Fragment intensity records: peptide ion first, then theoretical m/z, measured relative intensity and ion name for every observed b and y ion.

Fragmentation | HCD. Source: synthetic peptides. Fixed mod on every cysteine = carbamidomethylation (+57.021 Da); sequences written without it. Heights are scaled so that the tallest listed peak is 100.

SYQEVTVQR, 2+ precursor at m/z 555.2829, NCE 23
175.119  9 "y1", 251.103  40 "b2"
252.150  1 "y4^2", 301.685  2 "y5^2"
303.178  21 "y2", 379.161  26 "b3"
402.246  24 "y3", 430.235  76 "y7^2"
503.294  95 "y4", 508.204  34 "b4"
511.767  11 "y8^2", 602.362  61 "y5"
607.272  15 "b5", 708.320  5 "b6"
731.405  100 "y6", 807.388  1 "b7"
859.463  82 "y7", 935.447  1 "b8"
1022.527  1 "y8"

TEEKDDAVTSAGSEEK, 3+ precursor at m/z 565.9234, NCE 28
147.113  11 "y1", 203.103  11 "y3^2"
231.098  20 "b2", 276.155  11 "y2"
310.648  2 "y6^2", 354.164  11 "y7^2"
360.140  3 "b3", 395.167  19 "b7^2"
404.688  32 "y8^2", 405.198  14 "y3"
444.701  14 "b8^2", 454.222  3 "y9^2"
492.230  11 "y4", 495.225  28 "b9^2"
538.741  5 "b10^2", 549.251  94 "y5"
620.289  64 "y6", 707.321  96 "y7"
710.807  5 "b14^2", 718.289  6 "b6"
733.336  15 "y14^2", 789.326  100 "b7"
797.858  5 "y15^2", 808.368  100 "y8"
888.395  52 "b8", 907.437  5 "y9"
989.442  7 "b9"

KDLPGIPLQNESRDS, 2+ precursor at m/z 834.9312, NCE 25
244.129  8 "b2", 357.213  39 "b3"
454.266  3 "b4", 464.210  8 "y4"
511.287  8 "b5", 523.249  4 "y9^2"
624.372  55 "b6", 656.828  28 "y12^2"
707.295  4 "y6", 713.370  20 "y13^2"
724.896  3 "b13^2", 782.410  12 "b14^2"
948.438  2 "y8", 1045.491  100 "y9"
1158.575  2 "y10", 1215.596  4 "y11"
1312.649  28 "y12"